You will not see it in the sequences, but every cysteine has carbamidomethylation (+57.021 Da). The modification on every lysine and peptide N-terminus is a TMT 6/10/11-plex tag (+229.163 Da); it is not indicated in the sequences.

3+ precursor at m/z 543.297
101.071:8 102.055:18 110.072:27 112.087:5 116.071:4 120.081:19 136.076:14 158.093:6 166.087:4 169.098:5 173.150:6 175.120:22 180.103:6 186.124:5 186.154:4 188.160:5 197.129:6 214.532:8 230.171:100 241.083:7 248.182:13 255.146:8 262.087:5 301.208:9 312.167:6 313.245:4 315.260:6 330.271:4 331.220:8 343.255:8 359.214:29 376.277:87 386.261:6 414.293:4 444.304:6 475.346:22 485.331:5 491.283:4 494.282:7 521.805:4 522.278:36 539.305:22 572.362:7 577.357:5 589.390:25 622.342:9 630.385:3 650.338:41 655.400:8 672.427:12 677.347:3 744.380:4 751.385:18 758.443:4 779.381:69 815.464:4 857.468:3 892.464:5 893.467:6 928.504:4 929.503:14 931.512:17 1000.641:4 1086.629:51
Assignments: {"whole tag": 230.171, "y1": 376.277, "b4": 779.381, "b3": 650.338, "b2": 522.278, "b1": 359.214, "y3": 589.390, "y2": 475.346, "immonium E": 102.055, "a4": 751.385, "immonium Y": 136.076, "y4-CH4SO": 672.427, "a3": 622.342, "immonium Q": 101.071, "a1": 331.220, "a2": 494.282, "y3-NH3": 572.362, "M[Oxidation]N internal": 262.087, "b5": 892.464}
Proposed peptides: {"EYQELM[Oxidation]NVK": "99%"}
PTMs: oxidation on M6 | Elemental formula: C66[13C]8H120N14[15N]2O22S | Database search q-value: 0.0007 | Neutral mass: 1626.869 Da | Order taken from the database: none

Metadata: Sample from Homo sapiens. Conditions of this sample: strain: iPSC line with NKX2-1 GFP and SFTPC tdTomato reporters; material: iPSC-derived alveolar epithelial type 2 cells; genotype: doxycycline-inducible KRAS G12D in AAVS1; extract: whole proteome; tmt mix: doxycycline vs vehicle. Cleaved with trypsin. Tandem mass spectra were obtained on Q Exactive HF-X. Multiply charged fragments may be listed at their singly charged m/z, since the data were charge-deconvoluted.